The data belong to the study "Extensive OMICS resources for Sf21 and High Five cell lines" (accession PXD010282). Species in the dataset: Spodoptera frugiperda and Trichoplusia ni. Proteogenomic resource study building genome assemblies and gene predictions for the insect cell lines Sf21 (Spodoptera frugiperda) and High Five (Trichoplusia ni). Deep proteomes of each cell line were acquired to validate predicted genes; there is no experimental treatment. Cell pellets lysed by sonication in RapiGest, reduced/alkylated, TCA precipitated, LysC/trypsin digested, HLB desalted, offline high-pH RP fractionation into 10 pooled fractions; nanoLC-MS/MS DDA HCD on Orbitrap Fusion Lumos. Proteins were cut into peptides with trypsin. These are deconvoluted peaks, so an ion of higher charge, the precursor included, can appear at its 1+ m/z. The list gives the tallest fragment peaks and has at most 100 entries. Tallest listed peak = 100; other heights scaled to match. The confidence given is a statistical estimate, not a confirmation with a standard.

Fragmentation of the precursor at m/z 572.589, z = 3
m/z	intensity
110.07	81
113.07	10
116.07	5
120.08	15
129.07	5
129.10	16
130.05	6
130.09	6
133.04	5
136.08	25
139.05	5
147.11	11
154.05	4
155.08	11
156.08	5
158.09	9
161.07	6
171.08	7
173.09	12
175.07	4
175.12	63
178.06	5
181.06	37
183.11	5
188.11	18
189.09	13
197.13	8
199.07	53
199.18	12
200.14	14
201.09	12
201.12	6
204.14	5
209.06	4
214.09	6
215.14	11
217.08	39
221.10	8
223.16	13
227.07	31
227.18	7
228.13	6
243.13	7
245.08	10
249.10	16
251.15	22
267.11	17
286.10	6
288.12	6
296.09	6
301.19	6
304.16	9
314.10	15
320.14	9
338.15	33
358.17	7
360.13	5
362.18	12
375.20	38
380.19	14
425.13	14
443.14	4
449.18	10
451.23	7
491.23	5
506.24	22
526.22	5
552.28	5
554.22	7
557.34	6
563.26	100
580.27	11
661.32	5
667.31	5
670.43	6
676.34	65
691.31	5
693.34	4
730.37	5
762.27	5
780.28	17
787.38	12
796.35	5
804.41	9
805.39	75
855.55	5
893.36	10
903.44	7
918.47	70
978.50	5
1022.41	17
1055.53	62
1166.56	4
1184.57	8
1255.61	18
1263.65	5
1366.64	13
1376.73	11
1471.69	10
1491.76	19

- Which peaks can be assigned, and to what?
  175.12 [y1+], 304.16 [y2+], 375.20 [y3+], 506.24 [y4+], 563.26 [y5+], 676.34 [y6+], 805.39 [y7+], 918.47 [y8+], 1055.53 [y9+], 1184.57 [y10+], 1255.61 [y11+], 1471.69 [y13+], 245.08 [b2+], 158.09 [y1-NH3+], 358.17 [y3-NH3+], 787.38 [y7-H2O+], 1166.56 [y10-H2O+], 1366.64 [y12-H2O+], 227.07 [b2-H2O+], 314.10 [b3-H2O+], 443.14 [b4-H2O+], 780.28 [b7-H2O+], 893.36 [b8-H2O+], 1022.41 [b9-H2O+], 217.08 [a2+], 173.09 [internal-EA-CO], 201.09 [internal-EA], 215.14 [internal-LE-CO], 223.16 [internal-HL-CO], 243.13 [internal-LE], 249.10 [internal-EH-H2O], 251.15 [internal-HL], 267.11 [internal-EH], 288.12 [internal-SEA], 320.14 [internal-AEH-H2O], 338.15 [internal-AEH], 362.18 [internal-EHL-H2O], 380.19 [internal-EHL], 110.07 [Imm-H]

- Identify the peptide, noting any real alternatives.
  {"EDSEAEHLELGMAER": 0.99}

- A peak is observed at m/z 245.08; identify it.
  The ion at m/z 245.08 is b2+, corresponding to the first 2 residues (ED), charge 1+.

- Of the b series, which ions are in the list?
  b2.